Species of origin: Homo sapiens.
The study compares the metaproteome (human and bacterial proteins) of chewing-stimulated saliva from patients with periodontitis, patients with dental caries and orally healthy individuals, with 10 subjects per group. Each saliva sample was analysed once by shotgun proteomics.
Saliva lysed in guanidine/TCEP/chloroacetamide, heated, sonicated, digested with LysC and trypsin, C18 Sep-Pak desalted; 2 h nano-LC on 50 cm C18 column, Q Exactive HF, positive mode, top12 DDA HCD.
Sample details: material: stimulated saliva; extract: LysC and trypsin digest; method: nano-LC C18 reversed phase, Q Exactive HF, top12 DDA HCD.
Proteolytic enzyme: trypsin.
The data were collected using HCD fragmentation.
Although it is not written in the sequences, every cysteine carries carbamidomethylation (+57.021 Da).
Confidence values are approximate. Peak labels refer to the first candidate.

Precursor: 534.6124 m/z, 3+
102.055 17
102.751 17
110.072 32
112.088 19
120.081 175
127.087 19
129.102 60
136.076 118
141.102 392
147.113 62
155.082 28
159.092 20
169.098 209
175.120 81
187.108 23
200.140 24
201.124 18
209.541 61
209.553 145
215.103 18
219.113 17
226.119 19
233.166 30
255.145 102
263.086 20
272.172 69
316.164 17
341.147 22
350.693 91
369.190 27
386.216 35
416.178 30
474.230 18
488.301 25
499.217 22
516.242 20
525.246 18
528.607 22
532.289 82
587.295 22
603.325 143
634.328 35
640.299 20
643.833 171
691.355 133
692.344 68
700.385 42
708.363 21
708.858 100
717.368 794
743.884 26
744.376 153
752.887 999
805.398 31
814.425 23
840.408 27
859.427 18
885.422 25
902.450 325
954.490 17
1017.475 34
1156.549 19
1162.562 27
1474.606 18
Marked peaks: [(175.120, "y1+ +R"), (272.172, "y2+ +P"), (386.216, "y3+ +N"), (634.328, "y5+ +TF"), (691.355, "y6+ +G"), (805.398, "y7+ +N"), (902.450, "y8+ +P"), (1017.475, "y9+ +D"), (587.295, "y10++ +R"), (643.833, "y11++ +L"), (717.368, "y12++ +F"), (752.887, "y13++ +A"), (169.098, "b2+ +PA"), (316.164, "b3+ +F"), (700.385, "b6+ +LRD"), (350.693, "b6++"), (255.145, "y2-NH3+"), (369.190, "y3-NH3+"), (885.422, "y8-NH3+"), (1156.549, "y10-NH3+"), (708.363, "y12-H2O++"), (708.858, "y12-NH3++"), (743.884, "y13-H2O++"), (744.376, "y13-NH3++"), (141.102, "a2+"), (528.607, "prec-H2O+++"), (219.113, "int. AF"), (488.301, "int. AFLR"), (532.289, "int. FLRD"), (112.088, "immonium R-NH3"), (120.081, "immonium F")]
Likeliest peptide: PAFLRDPNGTFNPR (almost certain, 99%)
Modifications: none | Formula: C72H108N22O20 | Theoretical neutral mass: 1600.8110 Da | Mass error: +2.7 ppm | Explained intensity: 78% | Bonds covered: 12 of 13 | Protein: 1-phosphatidylinositol 4,5-bisphosphate phosphodiesterase delta-1 (PLCD1, P51178) | Taxon: Homo sapiens | Stretches of unproven order: T10-F11